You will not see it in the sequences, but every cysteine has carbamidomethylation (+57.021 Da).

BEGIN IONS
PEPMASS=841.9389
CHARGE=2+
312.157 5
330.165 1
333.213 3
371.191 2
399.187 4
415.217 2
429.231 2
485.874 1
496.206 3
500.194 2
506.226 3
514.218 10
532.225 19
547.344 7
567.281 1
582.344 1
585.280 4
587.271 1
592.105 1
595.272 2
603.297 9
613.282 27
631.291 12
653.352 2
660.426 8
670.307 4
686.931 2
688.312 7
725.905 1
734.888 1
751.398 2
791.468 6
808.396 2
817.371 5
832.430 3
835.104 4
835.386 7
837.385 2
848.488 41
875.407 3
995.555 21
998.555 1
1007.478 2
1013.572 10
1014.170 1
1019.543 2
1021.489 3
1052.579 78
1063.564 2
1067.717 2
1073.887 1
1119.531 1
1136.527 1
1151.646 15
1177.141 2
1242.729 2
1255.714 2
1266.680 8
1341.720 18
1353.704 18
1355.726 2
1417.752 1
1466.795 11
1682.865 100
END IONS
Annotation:
312.157 → b3-H2O
330.165 → b3
333.213 → y3
399.187 → b4-H2O
415.217 → int ISDV
514.218 → b5-H2O
532.225 → b5
547.344 → y4
603.297 → a6
613.282 → b6-H2O
631.291 → b6
660.426 → y5
670.307 → b7-H2O
688.312 → b7
791.468 → y6
817.371 → b8-H2O
835.386 → b8
848.488 → y7
995.555 → y8
1052.579 → y9
1136.527 → b11
1151.646 → y10
1266.680 → y11
1353.704 → y12
1466.795 → y13
1682.865 → prec
Assignment: ESISDVGFGMLK[+86.0368]SVK [very likely, 90%]
Modified residues: hydroxyisobutyrylation on K12
Chemical formula: C74H123N17O25S
Theoretical neutral mass: 1681.8597 Da
Error: +2.1 ppm
Backbone bonds with an ion: 11 of 14
Protein match: Alkyldihydroxyacetonephosphate synthase, peroxisomal (Agps, Q8C0I1)
Residues: 616-630
Order not shown by the fragments: E1-S2, S13-K15

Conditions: Sample: Mus musculus. Sample conditions: material: kidney. Enzyme: trypsin. Analysis was carried out on timsTOF Pro. Charge deconvolution was applied to those fragments whose charge was readable.